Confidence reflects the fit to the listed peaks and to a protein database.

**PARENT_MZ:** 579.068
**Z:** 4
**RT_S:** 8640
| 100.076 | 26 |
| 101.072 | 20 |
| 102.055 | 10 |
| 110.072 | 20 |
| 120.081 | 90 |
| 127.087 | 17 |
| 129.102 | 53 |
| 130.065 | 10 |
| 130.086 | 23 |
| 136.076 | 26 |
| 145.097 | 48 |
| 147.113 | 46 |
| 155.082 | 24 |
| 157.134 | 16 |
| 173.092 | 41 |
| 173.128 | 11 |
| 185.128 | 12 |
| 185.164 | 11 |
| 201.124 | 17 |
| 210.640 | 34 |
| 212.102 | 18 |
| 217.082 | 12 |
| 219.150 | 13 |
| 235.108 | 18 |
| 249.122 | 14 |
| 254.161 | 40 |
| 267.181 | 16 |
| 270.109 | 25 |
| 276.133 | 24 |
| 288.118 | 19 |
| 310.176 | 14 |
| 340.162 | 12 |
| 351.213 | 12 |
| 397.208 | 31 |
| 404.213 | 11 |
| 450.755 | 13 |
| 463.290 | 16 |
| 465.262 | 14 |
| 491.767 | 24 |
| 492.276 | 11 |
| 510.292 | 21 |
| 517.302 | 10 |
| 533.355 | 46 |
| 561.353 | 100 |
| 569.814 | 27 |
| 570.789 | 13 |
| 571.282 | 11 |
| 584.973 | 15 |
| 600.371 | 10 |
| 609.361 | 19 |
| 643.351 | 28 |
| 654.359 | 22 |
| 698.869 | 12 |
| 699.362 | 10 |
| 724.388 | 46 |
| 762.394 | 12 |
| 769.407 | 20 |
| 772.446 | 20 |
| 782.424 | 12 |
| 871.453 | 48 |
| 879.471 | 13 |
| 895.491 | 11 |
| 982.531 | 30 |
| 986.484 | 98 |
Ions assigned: 147.113: y1; 404.213: y3; 517.302: y4; 654.359: y5; 782.424: y6; 895.491: y7; 982.531: y8; 491.767: y8++; 569.814: y10++; 643.351: y11++; 584.973: y15+++; 254.161: b2; 351.213: b3; 561.353: b5; 772.446: b7; 450.755: b8++; 129.102: y1-H2O; 130.086: y1-NH3; 698.869: y12-NH3++; 762.394: y13-H2O++; 533.355: a5; 340.162: internal PNQ; 101.072: imm(Q); 102.055: imm(E); 110.072: imm(H); 120.081: imm(F)
Putative peptide: PRPPLPNQQFGVSLQHLQEK 99%
Formula: C104H165N31O29
Calculated monoisotopic mass: 2312.2389 Da
Matched intensity: 46%
Cleavages seen: 14 of 19
Neutral mass: 2312.243 Da
Order not shown by the fragments: P1-R2, P4-L5, P6-N7, G11-V12, Q18-E19

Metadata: The sample was obtained from Homo sapiens. Experimental condition: material: cell line; strain: OVISE. Fragmentation by HCD.